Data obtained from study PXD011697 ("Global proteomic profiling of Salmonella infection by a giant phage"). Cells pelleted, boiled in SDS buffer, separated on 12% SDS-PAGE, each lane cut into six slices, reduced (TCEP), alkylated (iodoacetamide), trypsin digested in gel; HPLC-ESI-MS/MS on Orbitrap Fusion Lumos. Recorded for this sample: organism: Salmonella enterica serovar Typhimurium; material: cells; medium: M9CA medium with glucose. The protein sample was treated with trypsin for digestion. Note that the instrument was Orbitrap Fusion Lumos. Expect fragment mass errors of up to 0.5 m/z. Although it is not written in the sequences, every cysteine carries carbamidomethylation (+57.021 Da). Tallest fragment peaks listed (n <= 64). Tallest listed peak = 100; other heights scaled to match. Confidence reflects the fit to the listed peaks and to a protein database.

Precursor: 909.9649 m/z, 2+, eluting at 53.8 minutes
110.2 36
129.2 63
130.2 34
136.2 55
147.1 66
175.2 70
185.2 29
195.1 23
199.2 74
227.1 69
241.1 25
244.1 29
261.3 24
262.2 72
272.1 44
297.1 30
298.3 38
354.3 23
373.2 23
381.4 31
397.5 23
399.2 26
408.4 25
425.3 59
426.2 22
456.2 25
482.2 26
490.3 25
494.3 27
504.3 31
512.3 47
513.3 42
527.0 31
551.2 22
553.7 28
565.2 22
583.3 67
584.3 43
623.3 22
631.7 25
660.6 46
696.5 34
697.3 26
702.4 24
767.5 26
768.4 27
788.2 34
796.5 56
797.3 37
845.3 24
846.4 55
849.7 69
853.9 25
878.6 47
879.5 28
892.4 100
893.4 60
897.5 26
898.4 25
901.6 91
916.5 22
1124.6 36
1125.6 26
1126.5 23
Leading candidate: LLATTGHTEQAIASYDK - confident, 99%
Modified residues: none; Precursor error: -0.4 ppm; Backbone bonds with an ion: 12 of 16; Measured neutral mass: 1817.915 Da
Ions assigned:
147.1,y1
262.2,y2
425.3,y3
512.3,y4
583.3,y5
696.5,y6
767.5,y7
1125.6,y10
660.6,y12++
227.1,b2
298.3,b3
399.2,b4
527.0,b10++
129.2,y1-H2O
244.1,y2-H2O
494.3,y4-H2O
565.2,y5-H2O
381.4,b4-H2O
199.2,a2
110.2,Imm-H
136.2,Imm-Y
426.2,y3 iso1
1126.5,y10 iso1